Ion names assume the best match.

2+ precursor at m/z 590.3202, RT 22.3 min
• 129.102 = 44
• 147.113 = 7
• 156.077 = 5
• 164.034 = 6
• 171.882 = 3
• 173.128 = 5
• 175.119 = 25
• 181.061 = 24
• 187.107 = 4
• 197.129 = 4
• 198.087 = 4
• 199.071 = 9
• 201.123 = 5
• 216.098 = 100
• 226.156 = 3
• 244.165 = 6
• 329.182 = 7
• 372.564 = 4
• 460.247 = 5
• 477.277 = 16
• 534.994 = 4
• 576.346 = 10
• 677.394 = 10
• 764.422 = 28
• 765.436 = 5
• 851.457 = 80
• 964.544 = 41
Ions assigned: 147.113 = y1 | 244.165 = y2 | 851.457 = y8 | 964.544 = y9 | 216.098 = b2 | 329.182 = b3 | 129.102 = y1-H2O | 226.156 = y2-H2O | 198.087 = b2-H2O | 199.071 = b2-NH3 | 173.128 = int. SL-CO | 201.123 = int. SL
Peptide candidates:
1. QSLIDNPPAPK, probability 50%

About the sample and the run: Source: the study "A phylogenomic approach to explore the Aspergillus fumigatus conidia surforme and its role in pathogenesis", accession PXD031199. Sample conditions: material: conidial surface peptides (trypsin shaving); medium: potato dextrose agar. Digestion enzyme: trypsin. The instrument in this experiment was Q Exactive HF.